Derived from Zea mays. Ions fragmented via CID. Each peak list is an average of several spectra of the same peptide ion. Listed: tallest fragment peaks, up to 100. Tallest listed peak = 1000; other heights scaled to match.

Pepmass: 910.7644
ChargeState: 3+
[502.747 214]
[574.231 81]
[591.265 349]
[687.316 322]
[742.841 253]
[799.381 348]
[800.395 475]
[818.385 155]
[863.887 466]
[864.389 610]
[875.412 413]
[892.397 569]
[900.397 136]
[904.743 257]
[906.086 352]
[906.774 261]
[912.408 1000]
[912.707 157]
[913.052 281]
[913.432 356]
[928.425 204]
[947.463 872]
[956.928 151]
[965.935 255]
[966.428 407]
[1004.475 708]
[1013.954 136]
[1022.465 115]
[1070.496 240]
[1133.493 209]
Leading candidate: RC(cam)QELLFGPPDGGGLEEGNLSAEER (confident)
Elemental formula: C114H180N34O42S | Theoretical neutral mass: 2729.2715 Da | Bonds covered: 11 of 24 | Order not fixed by the main ion series: R1-E4, P9-G14, S21-R25
Ion assignments:
y5+	591.265
y7+	818.385
y8+	875.412
y10+	1133.493
y18++	892.397
y19++	965.935
y20++	1022.465
b4+	574.231
b5+	687.316
b6+	800.395
b7+	947.463
b8+	1004.475
b8++	502.747
b14++	742.841
b15++	799.381
b17++	928.425
b18++	956.928
b19++	1013.954
b20++	1070.496
precursor-H2O+++	904.743
y19++ 13C	966.428